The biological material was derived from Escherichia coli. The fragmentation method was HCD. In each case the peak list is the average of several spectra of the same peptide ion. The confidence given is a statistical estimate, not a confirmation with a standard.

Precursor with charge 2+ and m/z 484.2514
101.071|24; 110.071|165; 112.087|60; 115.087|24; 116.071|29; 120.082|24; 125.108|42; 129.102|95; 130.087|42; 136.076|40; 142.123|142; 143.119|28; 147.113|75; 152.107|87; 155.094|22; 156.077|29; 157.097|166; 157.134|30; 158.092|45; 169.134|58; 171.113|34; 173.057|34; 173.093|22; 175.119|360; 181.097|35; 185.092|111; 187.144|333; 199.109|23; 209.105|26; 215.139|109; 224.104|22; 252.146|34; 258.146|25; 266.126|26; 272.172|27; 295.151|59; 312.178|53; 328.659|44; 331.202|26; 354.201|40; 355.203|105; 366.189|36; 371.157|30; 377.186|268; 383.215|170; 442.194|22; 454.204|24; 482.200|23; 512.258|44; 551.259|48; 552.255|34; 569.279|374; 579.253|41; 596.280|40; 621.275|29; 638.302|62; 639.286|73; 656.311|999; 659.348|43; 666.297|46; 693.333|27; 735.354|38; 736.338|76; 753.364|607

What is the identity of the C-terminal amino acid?
That is arginine (R).

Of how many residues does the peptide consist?
Length: 9 residues.

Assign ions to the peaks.
753.364 y7, 569.279 y5, 175.119 y1, 187.144 a2, 377.186 y7++, 383.215 y3, 157.097 int PS-CO, 110.071 imm H, 185.092 int PS, 215.139 b2, 736.338 y7-NH3, 639.286 y6-NH3, 112.087 imm R-NH3, 295.151 y2-NH3, 312.178 y2, 158.092 y1-NH3, 328.659 y6++, 512.258 y4, 579.253 int PSGEAH, 735.354 y7-H2O, 366.189 y3-NH3, 181.097 int TP-H2O, 552.255 y5-NH3, 171.113 int TP-CO, 371.157 int PSGE, 209.105 int AH, 199.109 int TP, 442.194 int PSGEA

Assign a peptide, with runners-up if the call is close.
  LTPSGEAHR 0.99

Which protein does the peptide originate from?
2-oxoadipate dioxygenase/decarboxylase (ydcJ, P76097), residues 352 to 360.